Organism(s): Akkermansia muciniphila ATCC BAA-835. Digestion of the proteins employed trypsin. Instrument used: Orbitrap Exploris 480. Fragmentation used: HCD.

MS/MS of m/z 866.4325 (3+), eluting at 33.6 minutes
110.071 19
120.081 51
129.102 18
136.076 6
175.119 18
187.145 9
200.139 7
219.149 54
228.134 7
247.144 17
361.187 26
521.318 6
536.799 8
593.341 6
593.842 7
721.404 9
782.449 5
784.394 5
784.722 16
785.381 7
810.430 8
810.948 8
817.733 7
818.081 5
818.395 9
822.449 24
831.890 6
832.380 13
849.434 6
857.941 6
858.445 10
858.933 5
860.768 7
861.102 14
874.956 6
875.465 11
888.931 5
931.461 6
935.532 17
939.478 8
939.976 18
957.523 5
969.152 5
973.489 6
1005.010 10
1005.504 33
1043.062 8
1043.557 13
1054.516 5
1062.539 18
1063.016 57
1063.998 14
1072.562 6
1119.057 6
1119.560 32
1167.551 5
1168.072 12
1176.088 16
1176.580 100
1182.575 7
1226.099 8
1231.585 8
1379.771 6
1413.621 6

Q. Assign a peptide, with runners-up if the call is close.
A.
1. FVNLDMEEYRDLHLTAEAFKR [99%]

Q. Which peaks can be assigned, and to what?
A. H immonium 110.071, F immonium 120.081, Y immonium 136.076, y1 175.119, a2 219.149, b2 247.144, b3 361.187, y4 521.318, y9²⁺ 536.799, y10²⁺ 593.341, y10²⁺+i 593.842, y6 721.404, y13²⁺ 810.430, y7 822.449, b13²⁺ 831.890, parent-NH3³⁺ 860.768, parent-NH3³⁺+i 861.102, y14²⁺ 874.956, y14²⁺+i 875.465, y8 935.532, y15²⁺ 939.478, y16²⁺ 1005.010, y18²⁺ 1119.057, y19-NH3²⁺ 1167.551, y19²⁺ 1176.088

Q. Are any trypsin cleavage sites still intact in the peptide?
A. 2 (after R10 and K20).

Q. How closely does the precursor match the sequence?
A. A theoretical m/z of 866.4321 puts the error at +0.5 ppm.

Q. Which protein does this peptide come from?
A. L-glutamate gamma-semialdehyde dehydrogenase (Amuc_2066, B2UPA5), residues 243 to 263.